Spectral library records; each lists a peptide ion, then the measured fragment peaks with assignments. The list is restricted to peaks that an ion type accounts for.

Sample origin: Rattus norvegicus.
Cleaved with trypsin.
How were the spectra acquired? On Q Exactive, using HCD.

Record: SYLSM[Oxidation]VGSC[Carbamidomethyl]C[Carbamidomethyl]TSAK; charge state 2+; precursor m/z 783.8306
147.113[31] "y1"
200.141[6] "y2-H2O"
201.123[33] "y2-NH3"
218.150[8] "y2"
223.108[100] "a2"
235.076[20] "internal-SM[Oxidation]"
251.103[77] "b2"
305.182[9] "y3"
348.159[9] "internal-LSM[Oxidation]"
364.185[13] "b3"
406.230[6] "y4"
433.201[8] "b4-H2O"
451.220[10] "b4"
566.255[8] "y5"
580.253[6] "b5-H2O"
726.286[13] "y6"
813.317[13] "y7"
870.345[99] "y8"
969.410[49] "y9"
1116.445[13] "y10"
1139.481[29] "y11-CH4SO"
1203.472[36] "y11"
1316.575[8] "y12"
Reliability: high, 99%

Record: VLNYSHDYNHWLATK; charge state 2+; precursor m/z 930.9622
147.113[32] "y1"
159.092[70] "imm. W"
173.091[6] "internal-AT"
185.128[8] "internal-LA"
185.165[65] "a2"
213.160[63] "b2"
225.098[7] "internal-SH"
228.133[26] "internal-LN"
230.150[18] "y2-H2O"
248.160[57] "y2"
250.118[32] "internal-NY-CO"
278.113[19] "internal-NY"
300.171[10] "internal-WL"
301.187[12] "y3-H2O"
319.197[100] "y3"
327.202[90] "b3"
347.133[7] "internal-NYS-H2O"
365.145[13] "internal-NYS"
391.196[6] "internal-LNY"
414.274[6] "y4-H2O"
432.281[71] "y4"
462.270[18] "a4"
490.261[12] "b4"
530.200[7] "internal-HDYN"
577.299[8] "b5"
601.247[6] "internal-YNHW"
618.360[45] "y5"
622.277[36] "b10 2+"
642.811[11] "y10 2+"
677.817[6] "y11-NH3 2+"
686.336[22] "y11 2+"
696.341[8] "b6-H2O"
714.353[18] "b6"
715.316[29] "b11 2+"
755.414[20] "y6"
767.852[13] "y12 2+"
771.855[18] "b12 2+"
807.377[20] "b13 2+"
816.363[9] "y13-NH3 2+"
824.880[21] "y13 2+"
829.383[39] "b7"
869.456[15] "y7"
872.412[6] "y14-H2O 2+"
881.421[11] "y14 2+"
921.946[10] "p-H2O 2+"
922.434[15] "p-NH3 2+"
992.440[13] "b8"
1032.528[26] "y8"
1106.489[40] "b9"
1147.554[49] "y9"
1215.552[11] "a10"
1226.528[9] "b10-NH3"
1243.551[55] "b10"
1267.578[8] "y10-NH3"
1284.610[48] "y10"
1353.636[10] "y11-H2O"
1371.643[62] "y11"
1401.622[18] "a11"
1429.629[24] "b11"
1525.689[7] "b12-NH3"
1534.688[14] "y12"
1542.718[24] "b12"
1613.738[13] "b13"
1648.739[15] "y13"
Reliability: fairly high, 90%

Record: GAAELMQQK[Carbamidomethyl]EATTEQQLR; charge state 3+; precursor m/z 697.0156
155.081[53] "internal-AT-H2O"
173.092[25] "internal-AT"
175.119[40] "y1"
200.103[88] "b3"
201.087[89] "internal-AE"
215.139[14] "internal-EL-CO"
217.137[10] "internal-LM-CO"
231.098[6] "internal-TE"
242.149[7] "internal-QL"
243.134[15] "internal-EL"
245.132[6] "internal-LM"
257.125[15] "internal-QQ"
260.106[29] "internal-MQ"
288.203[18] "y2"
301.150[27] "a4"
311.136[13] "b4-H2O"
314.171[31] "internal-AEL"
329.145[52] "b4"
373.191[10] "internal-LMQ"
388.163[8] "internal-MQQ"
414.234[14] "a5"
416.259[19] "y3"
424.224[12] "b5-H2O"
442.231[30] "b5"
544.320[49] "y4"
573.272[14] "b6"
630.828[9] "y10 2+"
655.341[7] "y5-H2O"
673.359[47] "y5"
685.852[8] "y11-H2O 2+"
686.350[16] "y11-NH3 2+"
749.881[7] "y12-H2O 2+"
750.374[27] "y12-NH3 2+"
758.885[11] "y12 2+"
773.360[10] "b14 2+"
774.410[73] "y6"
815.405[20] "y13-H2O 2+"
815.889[11] "y13-NH3 2+"
824.405[34] "y13 2+"
857.436[8] "y7-H2O"
872.441[7] "y14-NH3 2+"
875.457[100] "y7"
880.955[28] "y14 2+"
901.409[6] "b16 2+"
928.477[9] "y8-H2O"
936.461[7] "y15-H2O 2+"
945.477[11] "y15 2+"
946.491[92] "y8"
980.989[11] "y16 2+"
1057.521[13] "y9-H2O"
1075.539[79] "y9"
1260.646[33] "y10"
1371.666[7] "y11-NH3"
1388.702[18] "y11"
Reliability: fairly high, 90%

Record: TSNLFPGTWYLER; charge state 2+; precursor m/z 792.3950
155.081[2] "internal-PG"
159.077[2] "internal-GT"
159.092[3] "imm. W"
161.093[1] "a2"
171.076[3] "b2-H2O"
175.119[8] "y1"
189.087[3] "b2"
200.139[6] "internal-NL-CO"
202.083[3] "internal-SN"
228.135[6] "internal-NL"
243.135[2] "internal-LE"
261.159[2] "internal-LF"
275.136[3] "a3"
285.120[5] "b3-H2O"
303.130[21] "b3"
315.167[4] "internal-SNL"
375.202[3] "internal-NLF"
388.217[9] "a4"
398.206[1] "b4-H2O"
399.193[2] "b4-NH3"
416.213[12] "b4"
511.258[2] "y8 2+"
535.286[2] "a5"
545.271[2] "b5-H2O"
546.257[2] "b5-NH3"
563.284[4] "b5"
580.300[2] "y4"
766.385[2] "y5"
867.433[2] "y6"
924.457[4] "y7"
987.460[1] "b9-NH3"
1004.479[4] "b9"
1021.509[100] "y8"
1150.553[2] "y9-H2O"
1168.578[18] "y9"
1281.654[5] "y10"
Reliability: high, 99%